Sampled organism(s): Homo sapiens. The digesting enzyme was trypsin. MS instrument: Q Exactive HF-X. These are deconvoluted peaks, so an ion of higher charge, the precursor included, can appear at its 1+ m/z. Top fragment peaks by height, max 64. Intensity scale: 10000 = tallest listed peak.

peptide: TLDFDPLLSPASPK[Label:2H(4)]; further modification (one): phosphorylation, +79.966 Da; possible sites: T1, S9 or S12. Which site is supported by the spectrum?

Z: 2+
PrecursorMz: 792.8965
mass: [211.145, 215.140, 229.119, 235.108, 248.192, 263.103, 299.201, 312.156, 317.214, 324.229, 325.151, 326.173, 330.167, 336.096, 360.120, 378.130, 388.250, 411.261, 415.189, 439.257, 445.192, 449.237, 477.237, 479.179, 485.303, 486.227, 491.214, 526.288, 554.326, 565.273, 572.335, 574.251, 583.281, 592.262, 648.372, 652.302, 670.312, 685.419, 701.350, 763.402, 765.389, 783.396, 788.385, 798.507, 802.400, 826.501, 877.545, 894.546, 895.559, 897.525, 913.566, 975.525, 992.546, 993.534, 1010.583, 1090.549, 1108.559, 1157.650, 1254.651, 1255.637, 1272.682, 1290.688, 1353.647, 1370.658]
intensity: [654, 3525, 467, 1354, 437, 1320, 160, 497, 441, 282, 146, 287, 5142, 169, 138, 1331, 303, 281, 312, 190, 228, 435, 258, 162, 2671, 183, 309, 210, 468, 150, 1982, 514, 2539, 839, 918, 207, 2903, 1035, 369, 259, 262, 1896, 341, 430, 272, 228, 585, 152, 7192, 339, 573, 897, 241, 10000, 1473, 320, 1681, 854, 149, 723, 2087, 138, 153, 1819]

The modification must be on S12, not on S9, to fit y3 at 415.189, y4 at 486.227 and y5 at 583.281. S12, not T1, is consistent with b2 at 215.140, b3 at 330.167 and y9 at 993.534. Site: S12. Peptide: TLDFDPLLSPAS[Phospho]PK[Label:2H(4)].

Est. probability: 99%
Peak annotations: 993.534 y9; 895.559 y9-H3PO4; 330.167 b3; 215.140 b2; 670.312 y6; 485.303 y5-H3PO4; 583.281 y5; 1272.682 y12-H3PO4; 572.335 y6-H3PO4; 783.396 y7; 1370.658 y12; 1108.559 y10; 1010.583 y10-H3PO4; 235.108 int. DF-CO; 378.130 int. DFD; 263.103 int. DF; 685.419 y7-H3PO4; 975.525 y9-H2O; 1157.650 y11-H3PO4; 592.262 b5; 1255.637 y11; 211.145 int. PL; 574.251 b5-H2O; 312.156 b3-H2O; 229.119 int. LD; 317.214 y3-H3PO4; 248.192 y2; 449.237 a4; 798.507 y8-H3PO4; 1090.549 y10-H2O; 415.189 y3; 491.214 int. LDFD; 388.250 y4-H3PO4; 326.173 int. DPL; 324.229 int. PLL; 411.261 int. PLLS; 802.400 b7; 765.389 y7-H2O; 477.237 b4; 652.302 y6-H2O; 439.257 int. DPLL; 486.227 y4; 336.096 int. PAS[Phospho]; 565.273 y5-H2O